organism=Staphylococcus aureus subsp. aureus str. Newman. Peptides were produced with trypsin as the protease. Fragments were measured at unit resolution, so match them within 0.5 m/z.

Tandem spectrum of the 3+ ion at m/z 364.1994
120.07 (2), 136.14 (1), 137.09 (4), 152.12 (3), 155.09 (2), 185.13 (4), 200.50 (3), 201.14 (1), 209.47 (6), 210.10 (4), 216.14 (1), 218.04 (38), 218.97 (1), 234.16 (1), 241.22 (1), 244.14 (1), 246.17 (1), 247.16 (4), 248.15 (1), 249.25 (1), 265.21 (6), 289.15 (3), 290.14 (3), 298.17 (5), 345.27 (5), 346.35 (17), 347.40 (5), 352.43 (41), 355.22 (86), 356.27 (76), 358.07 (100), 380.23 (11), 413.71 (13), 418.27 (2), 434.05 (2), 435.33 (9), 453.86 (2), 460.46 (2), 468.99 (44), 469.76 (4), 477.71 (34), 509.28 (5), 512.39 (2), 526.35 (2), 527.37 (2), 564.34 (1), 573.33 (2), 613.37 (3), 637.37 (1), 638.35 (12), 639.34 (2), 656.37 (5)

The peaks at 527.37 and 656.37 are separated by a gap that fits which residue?
Here the gap is 129.00, a match for glutamate (E) with its residue mass of 129.04.

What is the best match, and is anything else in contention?
K(+8)QDFENK(+8)R(+10)
Assignment confidence: 99%

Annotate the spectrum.
185.13 (y1); 435.33 (y3); 564.34 (y4); 413.71 (y6 2+); 477.71 (y7 2+); 265.21 (b2); 380.23 (b3); 527.37 (b4); 656.37 (b5); 453.86 (b7 2+); 247.16 (b2-H2O); 509.28 (b4-H2O); 638.35 (b5-H2O)

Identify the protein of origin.
Uncharacterized protein (NWMN_0651, A0A0H3K7G8), residues 67 to 74.

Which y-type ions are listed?
y1, y3, y4, y6 and y7.

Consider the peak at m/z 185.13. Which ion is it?
The peak at m/z 185.13 is y1: the last residue (R), charge 1+.

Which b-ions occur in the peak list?
b2, b3, b4, b5 and b7.